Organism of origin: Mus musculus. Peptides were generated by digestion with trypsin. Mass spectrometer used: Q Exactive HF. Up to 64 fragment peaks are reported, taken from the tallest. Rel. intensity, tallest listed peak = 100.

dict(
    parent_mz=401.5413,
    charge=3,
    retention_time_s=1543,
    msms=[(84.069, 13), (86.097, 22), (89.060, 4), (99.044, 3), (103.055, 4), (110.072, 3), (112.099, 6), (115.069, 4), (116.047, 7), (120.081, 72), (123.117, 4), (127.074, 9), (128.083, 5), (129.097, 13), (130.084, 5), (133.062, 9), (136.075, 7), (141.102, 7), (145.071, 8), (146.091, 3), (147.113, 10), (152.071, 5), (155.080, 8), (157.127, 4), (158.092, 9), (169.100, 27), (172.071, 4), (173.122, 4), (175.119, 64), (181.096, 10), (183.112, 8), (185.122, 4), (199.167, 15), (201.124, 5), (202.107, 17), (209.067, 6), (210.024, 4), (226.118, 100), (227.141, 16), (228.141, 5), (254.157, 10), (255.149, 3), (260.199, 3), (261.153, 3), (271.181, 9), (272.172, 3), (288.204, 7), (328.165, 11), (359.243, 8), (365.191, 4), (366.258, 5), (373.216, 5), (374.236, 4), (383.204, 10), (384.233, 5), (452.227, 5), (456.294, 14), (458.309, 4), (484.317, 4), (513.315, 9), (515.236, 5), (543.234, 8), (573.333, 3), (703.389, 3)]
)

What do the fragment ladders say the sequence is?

Neutral mass 1201.602 Da (precursor m/z 401.5413, 3+).

Series: y; read from: C-terminus; start: water plus a proton (19.018):
y1 175.119: +156.101 = R
y2 288.204: +113.085 = L/I
y3 359.243: +71.039 = A
y4 456.294: +97.051 = P
y5 513.315: +57.021 = G
Delta (MH+ - last y): 689.29 = residues left unassigned

b series, reading in from the N-terminus, initial value a proton (1.007):
b(n) 383.204: +382.197 = residues left unassigned
b(n) 543.234: +160.030 = C(+57.02)

Between the cleavages of b 543.234 and y 513.315, by the precursor mass: 147.07 = F

These steps get as far as [gap 382.197]C(+57.02)FGPALR, leaving the gaps open. Read L as L or I.

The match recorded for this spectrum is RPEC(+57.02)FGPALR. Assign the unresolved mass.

382.197: RPE, 382.196 by calculation
Whole peptide: calculated 1201.603 Da, measured 1201.602.

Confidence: high, 99%
Ions assigned:
| m/z | ion |
|---|---|
| 226.118 | int GPA |
| 120.081 | Imm-F |
| 175.119 | y1 |
| 86.097 | Imm-L/I |
| 456.294 | y4 |
| 383.204 | b3 |
| 271.181 | y2-NH3 |
| 158.092 | y1-NH3 |
| 513.315 | y5 |
| 543.234 | b4 |
| 359.243 | y3 |
| 288.204 | y2 |
| 515.236 | a4 |
| 365.191 | b3-H2O |